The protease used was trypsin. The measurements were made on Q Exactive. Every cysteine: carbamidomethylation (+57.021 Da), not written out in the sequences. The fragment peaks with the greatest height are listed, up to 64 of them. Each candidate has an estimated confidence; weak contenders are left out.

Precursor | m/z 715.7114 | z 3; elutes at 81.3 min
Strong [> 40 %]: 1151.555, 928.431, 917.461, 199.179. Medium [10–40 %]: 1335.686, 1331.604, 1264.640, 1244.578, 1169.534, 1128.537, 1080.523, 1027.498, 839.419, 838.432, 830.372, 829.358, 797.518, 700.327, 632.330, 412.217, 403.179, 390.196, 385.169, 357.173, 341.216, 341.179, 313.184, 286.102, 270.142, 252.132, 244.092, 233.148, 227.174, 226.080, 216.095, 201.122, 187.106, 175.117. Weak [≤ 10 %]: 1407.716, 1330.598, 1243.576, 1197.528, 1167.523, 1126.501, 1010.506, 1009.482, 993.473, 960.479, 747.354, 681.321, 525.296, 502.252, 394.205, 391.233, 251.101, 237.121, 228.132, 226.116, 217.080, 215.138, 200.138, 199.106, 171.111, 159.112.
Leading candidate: IINEPTAAAIAYGLDNKGGEK (0.99)
Modified residues: none
Molecular formula: C94H153N25O32
Bond coverage: 11 of 20
Neutral mass: 2144.112 Da
Stretches of unproven order: P5-A8, G13-L14, N16-K17, G18-K21
Peak identities: 199.18 = a2, 226.08 = internal GGE-H2O, 227.17 = b2, 244.09 = internal GGE, 252.13 = internal PTA-H2O, 270.14 = internal PTA, 341.18 = internal PTAA, 341.22 = b3, 357.17 = internal INE, 390.20 = y4, 412.22 = internal PTAAA, 525.30 = internal PTAAAI, 632.33 = y6, 747.35 = y7, 838.43 = y17(2+), 917.46 = y9, 1080.52 = y10, 1151.56 = y11, 1264.64 = y12, 1335.69 = y13